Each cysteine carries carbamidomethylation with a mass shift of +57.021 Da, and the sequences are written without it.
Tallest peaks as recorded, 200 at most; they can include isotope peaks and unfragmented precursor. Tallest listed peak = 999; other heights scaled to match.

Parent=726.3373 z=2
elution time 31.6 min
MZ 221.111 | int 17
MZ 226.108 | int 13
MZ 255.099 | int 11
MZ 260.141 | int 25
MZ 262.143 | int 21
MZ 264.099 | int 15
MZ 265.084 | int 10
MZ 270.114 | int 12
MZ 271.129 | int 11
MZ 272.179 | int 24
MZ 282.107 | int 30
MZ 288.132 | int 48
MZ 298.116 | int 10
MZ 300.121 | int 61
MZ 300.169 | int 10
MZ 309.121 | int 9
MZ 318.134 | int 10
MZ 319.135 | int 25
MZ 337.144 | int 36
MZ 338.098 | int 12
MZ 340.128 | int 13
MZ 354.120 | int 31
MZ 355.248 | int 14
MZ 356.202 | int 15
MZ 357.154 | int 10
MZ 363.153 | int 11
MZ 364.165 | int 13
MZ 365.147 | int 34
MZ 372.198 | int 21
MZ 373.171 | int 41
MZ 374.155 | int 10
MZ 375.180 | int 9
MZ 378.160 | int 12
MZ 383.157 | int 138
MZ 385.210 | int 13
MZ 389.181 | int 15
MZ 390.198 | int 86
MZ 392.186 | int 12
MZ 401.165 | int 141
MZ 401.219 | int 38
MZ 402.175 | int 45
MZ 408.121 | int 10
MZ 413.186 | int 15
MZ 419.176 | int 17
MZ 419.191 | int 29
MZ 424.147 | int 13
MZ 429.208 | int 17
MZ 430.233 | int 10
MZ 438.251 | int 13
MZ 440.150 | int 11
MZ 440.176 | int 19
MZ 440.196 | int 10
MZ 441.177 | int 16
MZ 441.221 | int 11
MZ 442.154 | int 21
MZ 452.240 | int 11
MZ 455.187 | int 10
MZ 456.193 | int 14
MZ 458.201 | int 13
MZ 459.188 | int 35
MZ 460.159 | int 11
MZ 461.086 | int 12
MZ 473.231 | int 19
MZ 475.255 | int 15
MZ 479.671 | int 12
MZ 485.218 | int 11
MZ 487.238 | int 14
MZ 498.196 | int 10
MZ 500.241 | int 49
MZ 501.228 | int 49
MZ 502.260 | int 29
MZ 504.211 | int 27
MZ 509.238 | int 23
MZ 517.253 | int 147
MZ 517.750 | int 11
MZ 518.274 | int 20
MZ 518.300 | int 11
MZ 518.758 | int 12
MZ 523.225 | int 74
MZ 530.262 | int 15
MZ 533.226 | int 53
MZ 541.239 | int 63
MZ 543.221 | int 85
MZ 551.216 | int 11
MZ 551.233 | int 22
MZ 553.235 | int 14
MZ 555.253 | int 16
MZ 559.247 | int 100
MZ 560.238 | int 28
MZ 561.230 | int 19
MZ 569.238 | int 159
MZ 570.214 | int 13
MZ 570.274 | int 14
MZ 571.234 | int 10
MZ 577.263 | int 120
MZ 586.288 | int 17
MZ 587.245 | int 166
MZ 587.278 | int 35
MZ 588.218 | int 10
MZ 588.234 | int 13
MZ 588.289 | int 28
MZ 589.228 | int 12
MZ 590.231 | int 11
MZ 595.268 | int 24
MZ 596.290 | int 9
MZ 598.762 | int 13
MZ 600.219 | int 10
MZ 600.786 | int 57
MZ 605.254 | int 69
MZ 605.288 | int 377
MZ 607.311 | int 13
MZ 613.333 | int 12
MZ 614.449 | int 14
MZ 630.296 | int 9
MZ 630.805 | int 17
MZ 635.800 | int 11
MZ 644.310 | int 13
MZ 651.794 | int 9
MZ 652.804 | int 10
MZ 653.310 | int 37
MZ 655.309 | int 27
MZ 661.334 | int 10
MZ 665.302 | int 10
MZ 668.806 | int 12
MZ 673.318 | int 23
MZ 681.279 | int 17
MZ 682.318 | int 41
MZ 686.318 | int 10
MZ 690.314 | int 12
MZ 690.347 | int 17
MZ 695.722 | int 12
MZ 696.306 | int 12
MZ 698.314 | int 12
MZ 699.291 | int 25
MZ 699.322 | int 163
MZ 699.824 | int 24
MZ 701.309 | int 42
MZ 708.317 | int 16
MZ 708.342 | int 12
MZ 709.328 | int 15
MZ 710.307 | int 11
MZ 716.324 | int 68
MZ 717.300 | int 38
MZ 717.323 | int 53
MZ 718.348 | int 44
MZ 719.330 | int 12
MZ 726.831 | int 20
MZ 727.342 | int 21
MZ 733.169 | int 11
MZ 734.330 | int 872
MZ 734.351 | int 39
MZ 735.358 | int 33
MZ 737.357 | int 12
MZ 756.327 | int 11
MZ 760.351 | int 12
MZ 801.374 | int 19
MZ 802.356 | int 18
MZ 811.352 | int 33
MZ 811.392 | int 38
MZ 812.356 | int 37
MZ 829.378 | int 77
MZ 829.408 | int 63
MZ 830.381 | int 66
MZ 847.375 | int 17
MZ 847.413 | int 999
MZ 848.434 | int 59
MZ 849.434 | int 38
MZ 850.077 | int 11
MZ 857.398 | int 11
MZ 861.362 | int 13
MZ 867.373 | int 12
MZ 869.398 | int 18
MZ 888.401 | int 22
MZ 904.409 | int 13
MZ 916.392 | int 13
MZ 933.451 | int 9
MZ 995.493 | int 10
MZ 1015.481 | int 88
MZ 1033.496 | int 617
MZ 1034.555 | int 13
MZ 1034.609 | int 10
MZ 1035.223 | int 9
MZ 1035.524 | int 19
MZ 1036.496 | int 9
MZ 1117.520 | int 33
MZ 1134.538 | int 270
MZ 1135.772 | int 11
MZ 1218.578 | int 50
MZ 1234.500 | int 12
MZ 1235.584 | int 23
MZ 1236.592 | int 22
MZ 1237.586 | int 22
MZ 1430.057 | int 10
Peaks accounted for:
ion	m/z
y7	847.41
y6	734.33
y8	1033.50
y5	605.29
y9	1134.54
b5-H2O	587.25
y8++	517.25
b4-H2O	401.17
a5	577.26
y8-H2O	1015.48
y3	390.20
b7-H2O	829.38
b5	605.25
y6-H2O	716.32
b7-H2O M+1	830.38
y7-H2O	829.41
b3-H2O	300.12
y6-H2O M+1	717.32
y10-NH3	1218.58
y4-H2O	500.24
y4-NH3	501.23
int TW	288.13
b6	718.35
y3-NH3	373.17
y6-NH3	717.30
int TWL	401.22
y11-NH3++	653.31
y5-H2O	587.28
y9-NH3	1117.52
int TW-CO	260.14
y10	1235.58
y10 M+1	1236.59
y10 M+2	1237.59
y2	262.14
b4	419.18
a6	690.35
b7	847.38
int TTW	389.18
int TWLE	530.26
b8-H2O	916.39
y8++ M+1	517.75
int WL	300.17
y11-H2O++	652.80
b3	318.13
Shortlist:
#1 ESTTWLESQQDK	99%
Mods: none
Precursor error: +1.7 ppm
Intensity explained: 61%
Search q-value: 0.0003
Protein match: Alpha-2-macroglobulin-like (LOC115206174, A0A673Y1I8)
Location: 1079-1090
Observed mass: 1450.660 Da

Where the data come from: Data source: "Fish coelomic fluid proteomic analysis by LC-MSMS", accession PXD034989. Enzymatic digestion was performed using trypsin. MS used: timsTOF Pro.